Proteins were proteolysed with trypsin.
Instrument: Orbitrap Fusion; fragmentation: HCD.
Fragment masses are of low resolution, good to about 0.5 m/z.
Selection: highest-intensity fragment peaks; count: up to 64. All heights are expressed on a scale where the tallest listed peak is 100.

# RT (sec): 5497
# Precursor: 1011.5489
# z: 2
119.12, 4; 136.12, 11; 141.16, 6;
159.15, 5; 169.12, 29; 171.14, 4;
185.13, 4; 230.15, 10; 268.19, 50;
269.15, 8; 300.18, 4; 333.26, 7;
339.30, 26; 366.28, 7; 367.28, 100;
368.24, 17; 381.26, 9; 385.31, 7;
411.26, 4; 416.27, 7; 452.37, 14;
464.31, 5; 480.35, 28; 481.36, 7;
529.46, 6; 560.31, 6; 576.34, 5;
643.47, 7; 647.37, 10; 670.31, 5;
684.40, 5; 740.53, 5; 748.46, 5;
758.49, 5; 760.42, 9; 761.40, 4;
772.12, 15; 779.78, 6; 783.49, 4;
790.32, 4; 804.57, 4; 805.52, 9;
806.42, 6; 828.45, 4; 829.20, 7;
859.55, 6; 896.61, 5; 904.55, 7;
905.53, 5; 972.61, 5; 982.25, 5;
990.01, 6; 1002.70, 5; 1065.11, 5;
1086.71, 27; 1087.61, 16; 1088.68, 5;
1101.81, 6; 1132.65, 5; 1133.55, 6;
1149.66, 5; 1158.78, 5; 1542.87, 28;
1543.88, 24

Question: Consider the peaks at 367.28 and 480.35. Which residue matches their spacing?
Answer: The interval measures 113.07 and matches leucine or isoleucine (L/I), residue mass 113.08.

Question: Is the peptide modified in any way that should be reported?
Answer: No modification to report.

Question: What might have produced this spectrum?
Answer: PAVVIPTNEELVIAQDASR
Confidence in the match: almost certain, 99%
Close rivals: n/a

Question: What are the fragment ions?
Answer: 141.16: a2 | 169.12: b2 | 268.19: b3 | 333.26: y3 | 339.30: a4 | 367.28: b4 | 368.24: b4 isotope | 452.37: a5 | 480.35: b5 | 481.36: b5 isotope | 576.34: y5 | 647.37: y6 | 760.42: y7 | 761.40: y7 isotope | 772.12: y14^2 | 828.45: y15^2 | 859.55: y8 | 904.55: b9-NH3 | 905.53: b9-NH3 isotope | 972.61: y9 | 1002.70: prec-H2O^2 | 1542.87: y14 | 1543.88: y14 isotope

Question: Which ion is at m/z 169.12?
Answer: m/z 169.12 corresponds to b2, i.e. the first 2 residues (PA), charge 1+.